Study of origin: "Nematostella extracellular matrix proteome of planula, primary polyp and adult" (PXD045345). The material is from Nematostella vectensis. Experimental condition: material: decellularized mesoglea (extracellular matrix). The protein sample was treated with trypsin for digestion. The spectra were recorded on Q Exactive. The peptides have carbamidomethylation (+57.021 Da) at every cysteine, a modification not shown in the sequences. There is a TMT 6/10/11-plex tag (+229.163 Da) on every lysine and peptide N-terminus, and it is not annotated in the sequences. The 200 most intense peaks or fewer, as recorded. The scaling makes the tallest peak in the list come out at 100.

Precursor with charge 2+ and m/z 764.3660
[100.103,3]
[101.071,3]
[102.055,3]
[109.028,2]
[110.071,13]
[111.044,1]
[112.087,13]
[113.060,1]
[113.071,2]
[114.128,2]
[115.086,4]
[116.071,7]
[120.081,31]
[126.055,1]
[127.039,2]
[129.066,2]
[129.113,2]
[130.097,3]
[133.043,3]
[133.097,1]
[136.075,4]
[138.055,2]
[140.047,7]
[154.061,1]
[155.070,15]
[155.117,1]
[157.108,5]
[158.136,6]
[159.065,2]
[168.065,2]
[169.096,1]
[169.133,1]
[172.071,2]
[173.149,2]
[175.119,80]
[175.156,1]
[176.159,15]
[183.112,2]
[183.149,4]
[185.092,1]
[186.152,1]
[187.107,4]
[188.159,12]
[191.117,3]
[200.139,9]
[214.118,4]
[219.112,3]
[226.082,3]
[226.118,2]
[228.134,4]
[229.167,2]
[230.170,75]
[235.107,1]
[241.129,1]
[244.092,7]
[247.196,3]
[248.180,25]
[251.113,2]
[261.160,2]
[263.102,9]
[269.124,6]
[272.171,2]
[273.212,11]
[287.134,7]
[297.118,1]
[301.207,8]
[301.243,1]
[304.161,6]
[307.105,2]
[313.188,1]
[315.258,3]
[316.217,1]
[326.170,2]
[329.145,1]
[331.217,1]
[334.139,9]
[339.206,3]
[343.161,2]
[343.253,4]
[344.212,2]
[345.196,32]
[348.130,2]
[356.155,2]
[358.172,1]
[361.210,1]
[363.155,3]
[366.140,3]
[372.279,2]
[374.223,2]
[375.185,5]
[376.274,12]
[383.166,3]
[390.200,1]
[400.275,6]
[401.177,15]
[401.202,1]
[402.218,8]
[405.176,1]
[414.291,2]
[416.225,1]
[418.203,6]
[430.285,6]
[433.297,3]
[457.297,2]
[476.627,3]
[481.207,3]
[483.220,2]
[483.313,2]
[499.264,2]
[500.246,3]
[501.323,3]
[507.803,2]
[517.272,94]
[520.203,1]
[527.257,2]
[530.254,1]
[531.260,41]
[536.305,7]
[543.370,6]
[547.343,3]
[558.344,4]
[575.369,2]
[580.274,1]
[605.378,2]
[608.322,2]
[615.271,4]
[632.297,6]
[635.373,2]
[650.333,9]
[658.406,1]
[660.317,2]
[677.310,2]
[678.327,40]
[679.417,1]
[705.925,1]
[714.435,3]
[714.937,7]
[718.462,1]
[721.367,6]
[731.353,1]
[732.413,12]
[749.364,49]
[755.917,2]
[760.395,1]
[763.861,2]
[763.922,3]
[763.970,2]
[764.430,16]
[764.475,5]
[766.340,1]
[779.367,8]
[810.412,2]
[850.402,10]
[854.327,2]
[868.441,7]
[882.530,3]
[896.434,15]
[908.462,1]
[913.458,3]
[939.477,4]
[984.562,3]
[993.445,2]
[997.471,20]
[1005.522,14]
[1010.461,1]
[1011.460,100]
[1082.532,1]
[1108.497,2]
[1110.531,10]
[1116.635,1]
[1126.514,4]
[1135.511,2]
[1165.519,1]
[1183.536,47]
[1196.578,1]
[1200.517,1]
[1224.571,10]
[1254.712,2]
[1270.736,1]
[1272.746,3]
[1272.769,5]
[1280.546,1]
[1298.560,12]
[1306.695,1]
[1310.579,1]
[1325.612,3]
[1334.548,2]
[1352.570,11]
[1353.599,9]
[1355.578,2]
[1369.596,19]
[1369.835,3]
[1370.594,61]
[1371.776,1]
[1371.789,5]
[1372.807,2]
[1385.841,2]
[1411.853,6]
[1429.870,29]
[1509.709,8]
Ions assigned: y1 at 175.119, y2 at 304.161, y3 at 418.203, y4 at 517.272, y5 at 632.297, y6 at 779.367, y7 at 850.402, y8 at 997.471, y9 at 1126.514, y10 at 1183.536, b1 at 345.196, b2 at 402.218, b3 at 531.260, b4 at 678.327, b5 at 749.364, b6 at 896.434, b7 at 1011.460, b8 at 1110.531, b9 at 1224.571, y1-H2O at 157.108, y2-NH3 at 287.134, y3-NH3 at 401.177, y4-H2O at 499.264, y4-NH3 at 500.246, y5-NH3 at 615.271, y9-H2O at 1108.497, y10-H2O at 1165.519, b4-H2O at 660.317, b5-H2O at 731.353, b7-H2O at 993.445, a2 at 374.223, a4 at 650.333, a5 at 721.367, a6 at 868.441, a8 at 1082.532, a9 at 1196.578, int(FA-CO) at 191.117, int(VN) at 214.118, int(FA) at 219.112, int(NE-H2O) at 226.082, int(FD-CO) at 235.107, int(NE) at 244.092, int(FD) at 263.102, int(DVN) at 329.145, int(GEF) at 334.139, int(VNE) at 343.161, int(GEFA) at 405.176, int(FAFD) at 481.207, Imm-E at 102.055, Imm-R-NH3 at 112.087, Imm-F at 120.081, Imm-R at 129.113, cleaved tag at 230.170
Call: DGEFAFDVNER (0.99)
Modified residues: only the fixed ones; Elemental formula: C64[13C]4H99N16[15N]O23; Theoretical neutral mass: 1526.7204 Da; Share of listed intensity explained: 57%; Cleavages seen: 10 of 10; Protein: Thioredoxin domain-containing protein (NEMVEDRAFT_v1g104241, A7S4E6); Protein positions: 324-334; Precursor neutral mass: 1526.717 Da; Specificity: one end was not made by the enzyme; Residues the ladder does not order: none